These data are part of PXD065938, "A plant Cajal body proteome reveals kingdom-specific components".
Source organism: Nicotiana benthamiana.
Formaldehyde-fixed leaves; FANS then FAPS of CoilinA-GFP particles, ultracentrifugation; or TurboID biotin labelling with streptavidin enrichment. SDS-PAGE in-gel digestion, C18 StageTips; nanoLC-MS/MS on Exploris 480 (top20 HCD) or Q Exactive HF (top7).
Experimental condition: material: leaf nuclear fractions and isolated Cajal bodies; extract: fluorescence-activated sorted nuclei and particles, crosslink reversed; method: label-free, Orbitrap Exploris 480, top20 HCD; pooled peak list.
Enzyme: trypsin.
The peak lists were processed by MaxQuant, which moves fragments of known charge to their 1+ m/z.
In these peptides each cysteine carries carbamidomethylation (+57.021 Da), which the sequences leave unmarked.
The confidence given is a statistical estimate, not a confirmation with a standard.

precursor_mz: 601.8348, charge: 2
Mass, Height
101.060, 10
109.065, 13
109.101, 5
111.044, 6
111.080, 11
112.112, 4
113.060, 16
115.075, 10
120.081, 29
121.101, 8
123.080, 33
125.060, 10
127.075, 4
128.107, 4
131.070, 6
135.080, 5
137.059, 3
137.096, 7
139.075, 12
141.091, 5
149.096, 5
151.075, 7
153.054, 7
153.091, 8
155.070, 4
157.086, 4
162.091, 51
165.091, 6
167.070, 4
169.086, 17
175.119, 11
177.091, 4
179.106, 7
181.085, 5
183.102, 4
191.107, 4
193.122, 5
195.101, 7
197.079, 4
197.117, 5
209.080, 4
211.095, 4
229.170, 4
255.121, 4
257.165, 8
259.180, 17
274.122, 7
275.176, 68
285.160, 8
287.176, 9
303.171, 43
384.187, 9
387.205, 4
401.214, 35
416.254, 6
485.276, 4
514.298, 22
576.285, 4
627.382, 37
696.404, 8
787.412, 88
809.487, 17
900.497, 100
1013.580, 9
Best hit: (ac)-FLLCLLPER [0.50]; alternatively (ac)-FLLCILPER [0.35]
Observed mass: 1201.655 Da
Assignments (first sequence): y1 = 175.119 | y3 = 401.214 | y4 = 514.298 | y5 = 627.382 | y6 = 787.412 | y7 = 900.497 | y8 = 1013.580 | b2 = 303.171 | b3 = 416.254 | b4 = 576.285 | y3-NH3 = 384.187 | b2-H2O = 285.160 | a1 = 162.091 | a2 = 275.176 | int LC = 274.122 | int LLC = 387.205 | imm F = 120.081